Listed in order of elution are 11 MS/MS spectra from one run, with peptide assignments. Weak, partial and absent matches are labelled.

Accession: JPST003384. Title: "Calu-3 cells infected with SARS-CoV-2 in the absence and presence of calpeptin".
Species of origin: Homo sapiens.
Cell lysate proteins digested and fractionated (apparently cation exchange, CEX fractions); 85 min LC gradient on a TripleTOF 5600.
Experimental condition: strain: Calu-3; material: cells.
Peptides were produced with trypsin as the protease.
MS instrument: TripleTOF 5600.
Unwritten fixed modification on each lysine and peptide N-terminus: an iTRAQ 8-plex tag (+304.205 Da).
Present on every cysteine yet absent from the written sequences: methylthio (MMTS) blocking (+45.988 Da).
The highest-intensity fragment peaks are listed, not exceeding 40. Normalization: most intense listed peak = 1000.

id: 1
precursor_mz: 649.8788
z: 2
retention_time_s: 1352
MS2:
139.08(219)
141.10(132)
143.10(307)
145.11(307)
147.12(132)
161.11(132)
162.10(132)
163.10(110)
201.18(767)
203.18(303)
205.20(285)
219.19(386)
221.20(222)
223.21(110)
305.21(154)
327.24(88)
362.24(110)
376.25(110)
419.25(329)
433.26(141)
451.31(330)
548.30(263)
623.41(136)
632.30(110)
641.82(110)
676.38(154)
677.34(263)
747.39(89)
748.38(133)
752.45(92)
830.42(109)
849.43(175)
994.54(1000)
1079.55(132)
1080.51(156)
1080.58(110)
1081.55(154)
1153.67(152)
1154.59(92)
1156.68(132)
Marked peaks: y3 623.41 | y4 752.45 | b1 362.24 | b5 747.39 | b6-H2O 830.42 | intact tag 305.21
Ranked matches:
  GANEATK (probable)
Elemental formula: C41[13C]14H95N15[15N]2O18
Bond coverage: 4 of 6
Source protein: NHP2-like protein 1 (SNU13, P55769)
Order not fixed by the main ion series: A2-N3, T6-K7

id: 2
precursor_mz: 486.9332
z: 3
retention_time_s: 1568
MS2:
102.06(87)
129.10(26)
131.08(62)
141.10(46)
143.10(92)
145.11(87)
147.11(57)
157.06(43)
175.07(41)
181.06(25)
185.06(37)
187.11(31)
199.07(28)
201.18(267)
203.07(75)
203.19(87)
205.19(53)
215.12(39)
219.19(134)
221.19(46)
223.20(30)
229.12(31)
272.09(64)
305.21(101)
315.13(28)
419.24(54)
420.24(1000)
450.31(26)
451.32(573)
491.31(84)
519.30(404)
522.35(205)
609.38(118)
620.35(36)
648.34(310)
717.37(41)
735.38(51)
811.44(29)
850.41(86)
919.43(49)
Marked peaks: y1 451.32 | y2 522.35 | y3 609.38 | y5 811.44 | b1 420.24 | b2 519.30 | b3 648.34 | b4 735.38 | b5 850.41 | b4-H2O 717.37 | b6-H2O 919.43 | a2 491.31 | a3 620.35 | internal-SD-CO 175.07 | internal-SD-H2O 185.06 | internal-SD 203.07 | internal-VE 229.12 | intact tag 305.21
Ranked matches:
  DVESDSAK (confident)
Elemental formula: C47[13C]14H103N15[15N]2O23
Bond coverage: 7 of 7
Source protein: Protein disulfide-isomerase (P4HB, P07237)
Order not fixed by the main ion series: none

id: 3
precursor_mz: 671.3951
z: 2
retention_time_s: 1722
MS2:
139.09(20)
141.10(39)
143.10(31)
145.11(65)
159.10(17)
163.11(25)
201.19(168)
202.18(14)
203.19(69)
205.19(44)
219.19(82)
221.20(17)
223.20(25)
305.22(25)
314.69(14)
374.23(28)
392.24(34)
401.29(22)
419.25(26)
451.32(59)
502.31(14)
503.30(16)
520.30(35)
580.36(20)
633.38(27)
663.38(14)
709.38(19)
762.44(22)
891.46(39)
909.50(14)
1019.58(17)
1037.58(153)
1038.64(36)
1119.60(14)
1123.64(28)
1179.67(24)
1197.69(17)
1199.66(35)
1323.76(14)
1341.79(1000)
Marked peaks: y1 451.32 | y2 580.36 | b3 520.30 | b4 633.38 | b5 762.44 | b6 891.46 | parent 1341.79
Ranked matches:
  GSALEEK (likely)

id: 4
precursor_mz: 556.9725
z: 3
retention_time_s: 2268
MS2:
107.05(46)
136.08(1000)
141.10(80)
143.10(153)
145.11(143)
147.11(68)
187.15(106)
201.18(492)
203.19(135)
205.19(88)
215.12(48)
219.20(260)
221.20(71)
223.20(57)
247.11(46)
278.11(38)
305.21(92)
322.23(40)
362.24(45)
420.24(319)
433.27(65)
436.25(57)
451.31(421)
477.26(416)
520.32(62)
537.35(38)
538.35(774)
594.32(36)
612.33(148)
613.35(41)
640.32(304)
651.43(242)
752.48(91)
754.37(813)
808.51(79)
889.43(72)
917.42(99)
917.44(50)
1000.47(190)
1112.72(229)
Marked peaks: y1 451.31 | y2 538.35 | y3 651.43 | y4 752.48 | b1 420.24 | b2 477.26 | b3 640.32 | b4 754.37 | b5 917.42 | b6-H2O 1000.47 | a3 612.33 | a5 889.43 | internal-YN 278.11 | immonium Y 136.08 | intact tag 305.21
Ranked matches:
  DGYNYTLSK (confident)
Elemental formula: C61[13C]14H117N17[15N]2O23
Bond coverage: 8 of 8
Source protein: Protein S100-A11 (S100A11, P31949)
Order not fixed by the main ion series: none

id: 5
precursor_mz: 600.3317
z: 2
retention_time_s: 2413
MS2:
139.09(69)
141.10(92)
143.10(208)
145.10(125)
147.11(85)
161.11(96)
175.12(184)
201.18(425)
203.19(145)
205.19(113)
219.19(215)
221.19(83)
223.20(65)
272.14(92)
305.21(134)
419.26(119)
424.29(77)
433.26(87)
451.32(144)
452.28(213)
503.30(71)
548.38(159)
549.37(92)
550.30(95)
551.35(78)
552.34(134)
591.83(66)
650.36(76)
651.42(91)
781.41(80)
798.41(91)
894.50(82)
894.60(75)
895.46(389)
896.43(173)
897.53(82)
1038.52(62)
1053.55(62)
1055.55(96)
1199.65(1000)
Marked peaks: y1 175.12 | y4 503.30 | y5 650.36 | y6 781.41 | b1 419.26 | b2 550.30 | b4 798.41 | y2-NH3 272.14 | parent-NH3²⁺ 591.83 | parent 1199.65 | intact tag 305.21
Ranked matches:
  NMFTINR (confident)
Elemental formula: C45[13C]7H86N15[15N]O14S
Bond coverage: 5 of 6
Source protein: Cadherin-1 (CDH1, P12830)
Order not fixed by the main ion series: I5-N6

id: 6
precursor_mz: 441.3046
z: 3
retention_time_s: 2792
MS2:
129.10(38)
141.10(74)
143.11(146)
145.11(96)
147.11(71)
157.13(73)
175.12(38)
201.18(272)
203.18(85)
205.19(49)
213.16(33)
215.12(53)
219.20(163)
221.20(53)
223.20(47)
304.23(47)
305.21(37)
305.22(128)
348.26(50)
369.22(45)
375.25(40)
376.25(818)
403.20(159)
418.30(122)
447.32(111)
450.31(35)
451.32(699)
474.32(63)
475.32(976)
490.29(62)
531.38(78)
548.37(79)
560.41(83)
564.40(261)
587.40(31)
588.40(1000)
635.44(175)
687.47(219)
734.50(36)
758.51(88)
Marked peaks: y1 451.32 | y2 564.40 | y3 635.44 | y4 734.50 | b1 376.25 | b2 475.32 | b3 588.40 | b4 687.47 | b5 758.51 | a1 348.26 | a2 447.32 | a3 560.41 | intact tag 305.21
Ranked matches:
  AVLVALK (confident)
Elemental formula: C48[13C]14H112N14[15N]2O14
Bond coverage: 6 of 6
Order not fixed by the main ion series: none

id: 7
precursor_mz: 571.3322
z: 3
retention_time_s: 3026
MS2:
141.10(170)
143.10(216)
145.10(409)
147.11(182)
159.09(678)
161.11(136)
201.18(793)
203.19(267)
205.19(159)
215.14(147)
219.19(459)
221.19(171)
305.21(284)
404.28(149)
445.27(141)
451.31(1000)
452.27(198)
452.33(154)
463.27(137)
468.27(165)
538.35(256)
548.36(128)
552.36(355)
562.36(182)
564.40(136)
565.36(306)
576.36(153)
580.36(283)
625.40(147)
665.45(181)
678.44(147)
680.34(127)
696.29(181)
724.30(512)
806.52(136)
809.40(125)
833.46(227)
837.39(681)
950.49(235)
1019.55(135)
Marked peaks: y1 451.31 | y2 580.36 | b2 463.27 | b3 576.36 | b5 833.46 | b6 1019.55 | b2-H2O 445.27 | a3 548.36 | immonium W 159.09 | intact tag 305.21
Ranked matches:
  GTLEQWIEK (confident)
Elemental formula: C64[13C]14H126N18[15N]2O22
Bond coverage: 6 of 8
Source protein: Interferon-induced, double-stranded RNA-activated protein kinase (EIF2AK2, P19525)
Order not fixed by the main ion series: G1-T2, E4-Q5

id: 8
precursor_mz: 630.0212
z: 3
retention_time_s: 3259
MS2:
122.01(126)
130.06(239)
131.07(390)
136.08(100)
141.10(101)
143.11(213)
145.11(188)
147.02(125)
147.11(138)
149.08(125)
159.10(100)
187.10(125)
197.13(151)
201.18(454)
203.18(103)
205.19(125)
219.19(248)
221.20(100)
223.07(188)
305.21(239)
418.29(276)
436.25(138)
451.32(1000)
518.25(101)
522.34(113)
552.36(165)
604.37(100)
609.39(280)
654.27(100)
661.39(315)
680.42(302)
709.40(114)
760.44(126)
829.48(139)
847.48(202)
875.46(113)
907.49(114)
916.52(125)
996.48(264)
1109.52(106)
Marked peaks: y1 451.32 | y2 552.36 | y3 609.39 | y4 680.42 | b1 418.29 | b4 661.39 | b5 760.44 | b6 847.48 | b7 996.48 | b6-H2O 829.48 | intact tag 305.21
Ranked matches:
  LGGEVSCLVAGTK (confident)
Elemental formula: C67[13C]14H142N20[15N]2O24S2
Bond coverage: 9 of 12
Source protein: Electron transfer flavoprotein subunit alpha, mitochondrial (ETFA, P13804)
Order not fixed by the main ion series: G2-E4, L8-V9

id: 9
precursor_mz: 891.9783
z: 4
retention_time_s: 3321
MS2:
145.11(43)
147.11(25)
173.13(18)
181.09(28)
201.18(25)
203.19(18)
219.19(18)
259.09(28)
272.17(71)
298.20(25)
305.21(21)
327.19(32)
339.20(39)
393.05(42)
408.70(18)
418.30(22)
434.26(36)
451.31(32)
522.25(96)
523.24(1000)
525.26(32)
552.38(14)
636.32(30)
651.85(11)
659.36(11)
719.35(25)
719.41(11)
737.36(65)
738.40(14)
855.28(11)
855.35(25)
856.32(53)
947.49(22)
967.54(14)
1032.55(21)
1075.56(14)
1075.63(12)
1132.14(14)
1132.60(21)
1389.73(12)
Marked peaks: y1 451.31 | y13²⁺ 967.54 | y16²⁺ 1132.14 | b1 434.26 | b3 636.32 | b4 737.36 | b6 947.49 | b7 1075.56 | b10 1389.73 | b4-H2O 719.35
Ranked matches:
  ESDTPLQQVSIEEILEEQRVEQQTK (probable)
Elemental formula: C138[13C]14H254N40[15N]2O55
Bond coverage: 9 of 24
Source protein: U6 snRNA-associated Sm-like protein LSm1 (LSM1, O15116)
Order not fixed by the main ion series: S2-D3, P5-L6, Q8-V9, I11-E12, E13-T24

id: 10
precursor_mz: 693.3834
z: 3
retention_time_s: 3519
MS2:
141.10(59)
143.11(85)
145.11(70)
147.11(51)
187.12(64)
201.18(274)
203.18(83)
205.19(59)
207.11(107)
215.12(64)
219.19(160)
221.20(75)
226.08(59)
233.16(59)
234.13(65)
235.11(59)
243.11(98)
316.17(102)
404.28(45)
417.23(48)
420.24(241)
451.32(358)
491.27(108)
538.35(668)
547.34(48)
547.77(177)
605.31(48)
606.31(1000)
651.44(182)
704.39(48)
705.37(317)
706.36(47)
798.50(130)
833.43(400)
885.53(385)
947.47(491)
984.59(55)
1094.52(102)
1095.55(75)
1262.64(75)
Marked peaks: y1 451.32 | y2 538.35 | y3 651.44 | y4 798.50 | y5 885.53 | y6 984.59 | b1 420.24 | b2 491.27 | b3 606.31 | b4 705.37 | b5 833.43 | b6 947.47 | b7 1094.52 | b9-H2O 1262.64 | internal-QN-CO 215.12 | internal-QN 243.11
Ranked matches:
  DADVQNFVSFISK (confident)
Elemental formula: C80[13C]14H148N22[15N]2O28
Bond coverage: 12 of 12
Source protein: Enoyl-CoA delta isomerase 1, mitochondrial (ECI1, P42126)
Order not fixed by the main ion series: none

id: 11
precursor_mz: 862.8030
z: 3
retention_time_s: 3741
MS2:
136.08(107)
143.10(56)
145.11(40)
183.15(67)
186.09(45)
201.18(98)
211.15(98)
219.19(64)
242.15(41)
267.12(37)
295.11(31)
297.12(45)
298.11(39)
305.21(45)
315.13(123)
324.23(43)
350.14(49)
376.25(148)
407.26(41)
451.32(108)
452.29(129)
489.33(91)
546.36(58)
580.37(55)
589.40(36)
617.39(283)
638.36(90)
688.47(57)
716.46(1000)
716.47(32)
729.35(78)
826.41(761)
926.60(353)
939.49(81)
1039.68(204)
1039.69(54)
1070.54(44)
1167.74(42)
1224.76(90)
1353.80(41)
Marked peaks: y1 451.32 | y2 580.37 | y3 729.35 | y4 826.41 | y5 939.49 | y6 1070.54 | b1 376.25 | b2 489.33 | b3 546.36 | b4 617.39 | b5 716.46 | b7 926.60 | b8 1039.68 | b9 1167.74 | b10 1224.76 | b11 1353.80 | a5 688.47 | internal-PL-CO 183.15 | internal-QG 186.09 | internal-PL 211.15 | internal-IQ 242.15 | internal-YM-CO 267.12 | internal-YM 295.11 | internal-QGE 315.13 | internal-PLI 324.23 | internal-PLIQ 452.29 | internal-PLIQGE 638.36 | immonium Y 136.08 | intact tag 305.21
Ranked matches:
  AIGAVPLIQGEYMIPCEK (confident)
Elemental formula: C102[13C]14H192N26[15N]2O31S3
Bond coverage: 16 of 17
Source protein: Cathepsin D (CTSD, P07339)
Order not fixed by the main ion series: P6-L7